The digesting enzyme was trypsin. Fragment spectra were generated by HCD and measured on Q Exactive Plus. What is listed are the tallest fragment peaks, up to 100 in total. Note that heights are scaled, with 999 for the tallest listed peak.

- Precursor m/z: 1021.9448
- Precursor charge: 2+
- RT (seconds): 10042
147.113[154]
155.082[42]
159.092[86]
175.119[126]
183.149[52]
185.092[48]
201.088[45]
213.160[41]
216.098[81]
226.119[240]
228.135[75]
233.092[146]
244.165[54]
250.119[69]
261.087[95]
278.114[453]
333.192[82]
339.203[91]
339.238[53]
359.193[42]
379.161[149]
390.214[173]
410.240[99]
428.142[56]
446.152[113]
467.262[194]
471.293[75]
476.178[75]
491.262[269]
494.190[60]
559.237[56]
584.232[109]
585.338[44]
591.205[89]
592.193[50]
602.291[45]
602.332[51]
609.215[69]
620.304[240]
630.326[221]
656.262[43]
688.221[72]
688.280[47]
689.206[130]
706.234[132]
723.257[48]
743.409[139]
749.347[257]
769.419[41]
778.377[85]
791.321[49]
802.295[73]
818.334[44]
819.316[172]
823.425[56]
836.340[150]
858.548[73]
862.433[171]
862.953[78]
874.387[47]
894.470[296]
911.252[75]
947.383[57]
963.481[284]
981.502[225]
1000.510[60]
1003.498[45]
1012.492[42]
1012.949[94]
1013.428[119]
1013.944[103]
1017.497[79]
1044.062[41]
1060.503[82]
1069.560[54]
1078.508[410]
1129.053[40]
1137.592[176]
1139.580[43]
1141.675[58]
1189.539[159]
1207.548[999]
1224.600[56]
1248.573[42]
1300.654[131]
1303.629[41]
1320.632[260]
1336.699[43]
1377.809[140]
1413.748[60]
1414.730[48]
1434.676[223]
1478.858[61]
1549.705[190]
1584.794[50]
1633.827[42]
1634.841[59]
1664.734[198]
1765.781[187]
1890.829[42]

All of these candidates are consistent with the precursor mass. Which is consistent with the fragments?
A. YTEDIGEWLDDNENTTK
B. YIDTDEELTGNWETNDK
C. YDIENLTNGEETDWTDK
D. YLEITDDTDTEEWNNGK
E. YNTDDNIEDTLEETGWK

Which one? E, YNTDDNIEDTLEETGWK. b and y ions matched in the spectrum: 1 for A, 1 for B, 1 for C, 1 for D and 21 for E.

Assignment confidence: 99%
Marked peaks: 147.113 y1; 333.192 y2; 390.214 y3; 491.262 y4; 620.304 y5; 749.347 y6; 862.433 y7; 963.481 y8; 1078.508 y9; 1207.548 y10; 1320.632 y11; 1434.676 y12; 1549.705 y13; 1664.734 y14; 1765.781 y15; 278.114 b2; 379.161 b3; 494.190 b4; 609.215 b5; 723.257 b6; 836.340 b7; 602.291 y5-H2O; 1060.503 y9-H2O; 1189.539 y10-H2O; 874.387 y15-H2O++; 261.087 b2-NH3; 476.178 b4-H2O; 591.205 b5-H2O; 592.193 b5-NH3; 706.234 b6-NH3; 818.334 b7-H2O; 819.316 b7-NH3; 947.383 b8-H2O; 250.119 a2; 1012.949 prec-H2O++; 1013.428 prec-NH3++; 216.098 internal-NT; 228.135 internal-NI; 446.152 internal-NTDD; 159.092 immonium W